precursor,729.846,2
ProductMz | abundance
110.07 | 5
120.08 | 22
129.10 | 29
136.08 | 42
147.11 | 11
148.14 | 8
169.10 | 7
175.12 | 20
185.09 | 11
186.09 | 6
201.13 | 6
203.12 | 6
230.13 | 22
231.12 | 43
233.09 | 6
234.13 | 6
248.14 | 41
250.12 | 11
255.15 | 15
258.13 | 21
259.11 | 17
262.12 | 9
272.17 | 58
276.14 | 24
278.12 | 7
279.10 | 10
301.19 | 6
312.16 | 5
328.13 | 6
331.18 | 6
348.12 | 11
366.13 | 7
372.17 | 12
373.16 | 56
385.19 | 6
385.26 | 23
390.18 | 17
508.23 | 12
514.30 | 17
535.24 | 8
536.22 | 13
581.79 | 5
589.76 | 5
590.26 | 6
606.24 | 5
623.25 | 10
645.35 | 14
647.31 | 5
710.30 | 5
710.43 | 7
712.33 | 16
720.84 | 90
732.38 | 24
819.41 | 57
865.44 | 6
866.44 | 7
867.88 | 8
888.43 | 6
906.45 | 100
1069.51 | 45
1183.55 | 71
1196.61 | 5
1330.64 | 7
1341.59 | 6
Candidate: QFNYSSSMEIPR (99%)
PTMs: none | Chemical formula: C63H95N17O21S | Monoisotopic mass: 1457.6609 Da | Bond coverage: 10 of 11 | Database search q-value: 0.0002
Explained peaks: 120.08 is immonium F; 136.08 is immonium Y; 175.12 is y1; 234.13 is FN-CO internal; 248.14 is a2; 250.12 is NY-CO internal; 255.15 is y2-NH3; 258.13 is b2-H2O; 259.11 is b2-NH3; 262.12 is FN internal; 272.17 is y2; 276.14 is b2; 278.12 is NY internal; 348.12 is SME internal; 372.17 is b3-H2O; 373.16 is b3-NH3; 385.26 is y3; 390.18 is b3; 514.30 is y4; 535.24 is b4-H2O; 536.22 is b4-NH3; 623.25 is b5-NH3; 645.35 is y5; 720.84 is precursor-H2O(2+); 732.38 is y6; 819.41 is y7; 888.43 is y8-H2O; 906.45 is y8; 1069.51 is y9; 1183.55 is y10

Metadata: The sample was digested using trypsin. Note that the data were acquired on Orbitrap Fusion with HCD fragmentation.